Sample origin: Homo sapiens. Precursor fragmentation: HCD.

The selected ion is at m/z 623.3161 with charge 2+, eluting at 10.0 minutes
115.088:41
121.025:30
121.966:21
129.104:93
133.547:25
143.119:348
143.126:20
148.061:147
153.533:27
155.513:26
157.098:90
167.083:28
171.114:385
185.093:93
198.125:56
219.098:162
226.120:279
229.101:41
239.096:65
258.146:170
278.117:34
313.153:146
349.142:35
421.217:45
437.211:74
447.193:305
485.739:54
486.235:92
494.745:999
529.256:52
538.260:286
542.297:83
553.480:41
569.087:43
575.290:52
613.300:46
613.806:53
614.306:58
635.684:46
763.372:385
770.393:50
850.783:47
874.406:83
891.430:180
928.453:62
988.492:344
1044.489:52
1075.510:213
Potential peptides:
1) AVSPQSTKPMAE [very high]
Mods: none
Calculated monoisotopic mass: 1244.6071 Da
Protein match: Leukocyte-associated immunoglobulin-like receptor 1 (LAIR1, Q6GTX8)
Position in protein: 266-277
Species: Homo sapiens
Observed mass: 1244.618 Da
Peak labels: 143.119 a2, 148.061 y1, 157.098 internal SP-28, 167.083 internal SP-18, 171.114 b2, 185.093 internal SP, 198.125 internal PQ-28, 219.098 y2, 226.120 internal PQ, 229.101 internal PM, 258.146 b3, 313.153 internal SPQ, 437.211 y8-18(2+), 447.193 y4, 485.739 y9-18(2+), 486.235 y9-17(2+), 494.745 y9(2+), 529.256 y10-18(2+), 538.260 y10(2+), 542.297 internal PQSTK, 575.290 y5, 614.306 prec-18(2+), 763.372 y7, 874.406 y8-17, 891.430 y8, 1075.510 y10